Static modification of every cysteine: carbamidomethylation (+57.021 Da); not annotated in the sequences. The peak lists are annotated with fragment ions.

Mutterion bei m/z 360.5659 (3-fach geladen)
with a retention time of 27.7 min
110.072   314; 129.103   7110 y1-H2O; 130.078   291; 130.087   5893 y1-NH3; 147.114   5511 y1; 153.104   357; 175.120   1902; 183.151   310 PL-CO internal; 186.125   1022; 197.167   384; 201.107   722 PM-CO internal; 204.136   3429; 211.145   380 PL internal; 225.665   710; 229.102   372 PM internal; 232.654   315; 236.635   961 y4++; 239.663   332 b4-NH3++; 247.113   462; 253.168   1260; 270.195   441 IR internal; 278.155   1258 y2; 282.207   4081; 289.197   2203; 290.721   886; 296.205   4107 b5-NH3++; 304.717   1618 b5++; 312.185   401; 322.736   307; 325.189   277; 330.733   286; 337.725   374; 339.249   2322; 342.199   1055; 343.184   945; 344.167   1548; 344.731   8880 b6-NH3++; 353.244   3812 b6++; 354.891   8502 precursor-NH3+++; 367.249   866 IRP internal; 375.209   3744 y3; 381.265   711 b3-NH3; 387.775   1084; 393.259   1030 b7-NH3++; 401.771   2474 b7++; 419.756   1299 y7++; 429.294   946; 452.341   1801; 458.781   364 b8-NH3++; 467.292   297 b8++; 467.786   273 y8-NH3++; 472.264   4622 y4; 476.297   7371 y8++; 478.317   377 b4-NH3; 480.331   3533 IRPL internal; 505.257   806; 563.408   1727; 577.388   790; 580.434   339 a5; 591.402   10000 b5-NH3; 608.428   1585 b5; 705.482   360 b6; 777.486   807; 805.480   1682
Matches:
* KIRPLPPMK, probability 0.99
Mods: none; Formula: C50H90N14O10S; Calculated mass: 1078.6685 Da; Matched intensity: 72%; Cleavages seen: 6 of 8; From protein: Large ribosomal subunit protein uL2m (MRPL2, Q5T653); Protein positions: 285-293

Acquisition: The sample was prepared from Homo sapiens. Peptides were generated by digestion with trypsin. The spectra were recorded with HCD fragmentation.